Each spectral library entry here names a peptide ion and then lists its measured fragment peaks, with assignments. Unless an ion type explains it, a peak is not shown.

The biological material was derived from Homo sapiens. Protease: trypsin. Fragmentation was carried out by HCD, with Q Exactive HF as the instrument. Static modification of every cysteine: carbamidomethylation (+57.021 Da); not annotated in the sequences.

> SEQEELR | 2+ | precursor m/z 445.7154
(84.045 0.27) [immonium E-H2O]
(86.097 0.37) [immonium L/I]
(101.071 0.37) [immonium Q]
(102.055 0.19) [immonium E]
(112.087 0.04) [immonium R-NH3]
(158.093 0.08) [y1-NH3]
(175.119 0.52) [y1]
(189.087 1.00) [a2]
(217.082 0.54) [b2]
(240.098 0.09) [int. EQ-H2O]
(258.110 0.05) [int. EQ]
(271.176 0.14) [y2-NH3]
(288.203 0.39) [y2]
(328.673 0.27) [y5-H2O²⁺]
(393.687 0.05) [y6-NH3²⁺]
(417.249 0.28) [y3]
(528.275 0.08) [y4-H2O]
(546.288 0.47) [y4]
(656.335 0.18) [y5-H2O]
(657.323 0.35) [y5-NH3]
(674.347 0.89) [y5]
(785.381 0.05) [y6-H2O]
Chance of being right: 99%

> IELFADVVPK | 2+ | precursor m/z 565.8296
(84.081 0.04) [immonium K-NH3]
(86.097 1.00) [immonium L/I]
(102.055 0.04) [immonium E]
(120.081 0.14) [immonium F]
(129.102 0.08) [y1-H2O]
(130.086 0.03) [y1-NH3]
(147.113 0.05) [y1]
(197.128 0.03) [int. VP]
(215.139 0.50) [a2]
(226.155 0.04) [y2-H2O]
(243.134 0.62) [b2]
(244.165 0.43) [y2]
(286.140 0.05) [int. ADV]
(334.139 0.02) [int. FAD]
(343.235 0.07) [y3]
(356.218 0.06) [b3]
(385.210 0.03) [int. ADVV]
(433.209 0.10) [int. FADV]
(442.302 0.04) [y4]
(447.226 0.04) [int. LFAD]
(557.335 0.04) [y5]
(628.365 0.16) [y6]
(775.438 0.20) [y7]
(888.520 0.27) [y8]
(1017.576 0.10) [y9]
Chance of being right: 99%

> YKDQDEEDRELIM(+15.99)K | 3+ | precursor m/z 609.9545
(129.102 1.00) [y1-H2O]
(130.086 0.09) [y1-NH3]
(136.076 0.33) [immonium Y]
(147.113 0.15) [y1]
(230.150 0.09) [y2-CH4SO]
(275.139 0.06) [b2-NH3]
(276.137 0.03) [y2-H2O]
(292.165 0.09) [b2]
(294.149 0.13) [y2]
(460.745 0.04) [y7²⁺]
(555.596 0.12) [y13³⁺]
(589.787 0.04) [y9²⁺]
(604.278 0.03) [prec-NH3³⁺]
(654.767 0.04) [b10²⁺]
(702.815 0.05) [y11-NH3²⁺]
(711.318 0.13) [b11²⁺]
(736.846 0.36) [y12-CH4SO²⁺]
(759.841 0.04) [y12-H2O²⁺]
(767.856 0.03) [b12²⁺]
(768.352 0.04) [b12²⁺ 13C]
(768.846 0.43) [y12²⁺]
(800.894 0.05) [y13-CH4SO²⁺]
(832.889 0.07) [y13²⁺]
Chance of being right: 99%